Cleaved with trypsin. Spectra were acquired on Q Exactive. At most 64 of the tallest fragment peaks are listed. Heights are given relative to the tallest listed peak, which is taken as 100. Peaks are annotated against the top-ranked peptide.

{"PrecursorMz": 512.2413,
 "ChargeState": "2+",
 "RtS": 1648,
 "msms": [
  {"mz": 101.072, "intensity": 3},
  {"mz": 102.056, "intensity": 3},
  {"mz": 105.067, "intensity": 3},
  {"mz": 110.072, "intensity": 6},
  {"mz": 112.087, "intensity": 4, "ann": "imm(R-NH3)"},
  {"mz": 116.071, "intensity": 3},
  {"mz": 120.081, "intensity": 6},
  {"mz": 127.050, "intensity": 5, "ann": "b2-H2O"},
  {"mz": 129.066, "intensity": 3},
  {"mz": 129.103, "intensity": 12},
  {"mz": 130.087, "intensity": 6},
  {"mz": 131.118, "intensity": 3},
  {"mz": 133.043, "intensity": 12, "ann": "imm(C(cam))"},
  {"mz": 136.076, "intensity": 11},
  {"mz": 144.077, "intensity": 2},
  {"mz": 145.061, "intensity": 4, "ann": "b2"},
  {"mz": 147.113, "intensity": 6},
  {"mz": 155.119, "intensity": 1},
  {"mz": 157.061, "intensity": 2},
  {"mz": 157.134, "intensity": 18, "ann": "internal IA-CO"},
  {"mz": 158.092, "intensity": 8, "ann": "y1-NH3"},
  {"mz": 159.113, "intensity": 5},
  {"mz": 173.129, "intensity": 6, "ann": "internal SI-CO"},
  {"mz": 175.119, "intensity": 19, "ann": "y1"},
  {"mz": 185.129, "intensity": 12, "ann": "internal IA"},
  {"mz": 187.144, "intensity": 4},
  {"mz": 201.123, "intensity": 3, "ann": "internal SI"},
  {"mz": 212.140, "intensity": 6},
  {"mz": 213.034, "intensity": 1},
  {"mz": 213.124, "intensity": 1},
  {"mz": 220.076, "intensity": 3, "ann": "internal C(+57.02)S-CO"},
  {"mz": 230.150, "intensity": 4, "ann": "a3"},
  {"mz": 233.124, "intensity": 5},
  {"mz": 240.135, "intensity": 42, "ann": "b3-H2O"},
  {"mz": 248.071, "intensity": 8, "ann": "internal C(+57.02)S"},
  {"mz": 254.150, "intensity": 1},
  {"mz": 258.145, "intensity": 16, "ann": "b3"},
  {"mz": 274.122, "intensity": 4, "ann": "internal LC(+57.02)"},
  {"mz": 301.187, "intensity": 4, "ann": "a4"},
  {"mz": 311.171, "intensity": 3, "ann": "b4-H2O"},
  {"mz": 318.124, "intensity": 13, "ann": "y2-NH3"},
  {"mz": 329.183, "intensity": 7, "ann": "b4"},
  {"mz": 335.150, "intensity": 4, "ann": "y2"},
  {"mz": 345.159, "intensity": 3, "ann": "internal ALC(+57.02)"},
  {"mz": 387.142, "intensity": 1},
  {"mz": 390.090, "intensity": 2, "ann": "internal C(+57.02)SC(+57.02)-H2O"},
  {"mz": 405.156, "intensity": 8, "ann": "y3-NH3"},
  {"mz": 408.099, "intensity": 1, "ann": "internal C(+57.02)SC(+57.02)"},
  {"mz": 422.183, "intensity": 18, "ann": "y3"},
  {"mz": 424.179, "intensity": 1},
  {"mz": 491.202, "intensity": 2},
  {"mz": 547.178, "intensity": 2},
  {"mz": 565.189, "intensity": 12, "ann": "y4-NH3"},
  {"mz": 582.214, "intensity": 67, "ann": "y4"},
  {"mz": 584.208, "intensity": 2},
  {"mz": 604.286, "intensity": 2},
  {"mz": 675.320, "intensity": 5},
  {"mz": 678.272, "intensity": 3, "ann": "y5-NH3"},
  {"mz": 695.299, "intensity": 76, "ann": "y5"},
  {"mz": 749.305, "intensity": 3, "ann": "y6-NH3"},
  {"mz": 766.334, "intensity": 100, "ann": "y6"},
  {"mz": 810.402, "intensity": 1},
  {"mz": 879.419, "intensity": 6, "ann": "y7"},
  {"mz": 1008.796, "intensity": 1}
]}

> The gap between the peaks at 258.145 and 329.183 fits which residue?
The gap comes to 71.038. The residue that fits is alanine (A), residue mass 71.037.

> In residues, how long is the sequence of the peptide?
Number of residues: 9.

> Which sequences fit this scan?
GSIALC(+57.02)SC(+57.02)R (confidence 99%)